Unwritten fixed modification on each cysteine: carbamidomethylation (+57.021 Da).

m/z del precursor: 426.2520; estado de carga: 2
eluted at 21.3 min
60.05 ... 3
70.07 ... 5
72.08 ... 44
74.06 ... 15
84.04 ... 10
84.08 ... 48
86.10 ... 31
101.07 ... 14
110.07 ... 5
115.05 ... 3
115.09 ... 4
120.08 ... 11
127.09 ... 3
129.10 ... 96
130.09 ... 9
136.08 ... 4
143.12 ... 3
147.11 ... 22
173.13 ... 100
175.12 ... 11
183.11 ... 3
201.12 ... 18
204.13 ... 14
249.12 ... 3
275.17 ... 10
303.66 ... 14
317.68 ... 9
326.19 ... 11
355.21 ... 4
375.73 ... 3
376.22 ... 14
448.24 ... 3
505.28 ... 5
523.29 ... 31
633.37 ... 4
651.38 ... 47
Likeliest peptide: TVKFTAGK [confident, 99%]
PTMs: none; Formula: C39H66N10O11; Theoretical neutral mass: 850.4913 Da; Explained intensity: 82%
Fragment assignments:
m/z 147.11: y1
m/z 204.13: y2
m/z 275.17: y3
m/z 376.22: y4
m/z 523.29: y5
m/z 651.38: y6
m/z 326.19: y6(2+)
m/z 375.73: y7(2+)
m/z 201.12: b2
m/z 129.10: y1-H2O
m/z 130.09: y1-NH3
m/z 505.28: y5-H2O
m/z 633.37: y6-H2O
m/z 317.68: y6-NH3(2+)
m/z 183.11: b2-H2O
m/z 74.06: a1
m/z 173.13: a2
m/z 249.12: FT internal
m/z 72.08: Imm-V
m/z 84.08: Imm-K-NH3
m/z 120.08: Imm-F

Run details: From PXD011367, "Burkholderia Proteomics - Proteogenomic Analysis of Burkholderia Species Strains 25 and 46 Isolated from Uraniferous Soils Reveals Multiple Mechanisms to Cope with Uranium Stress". The biological source of the sample is Burkholderia sp. H5.7(2011). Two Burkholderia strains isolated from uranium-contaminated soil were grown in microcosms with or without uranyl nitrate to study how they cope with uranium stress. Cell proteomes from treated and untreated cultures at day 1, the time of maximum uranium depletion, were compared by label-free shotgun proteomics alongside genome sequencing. Sample conditions: strain: SRS-46; genome: SAMN08567954; material: cells; treatment: untreated (no uranium); dose: 0 µM uranium; time: 1 day; medium: 4 M medium with 0.04% yeast extract. Proteins were digested with trypsin. The experiment used Q Exactive as its mass spectrometer.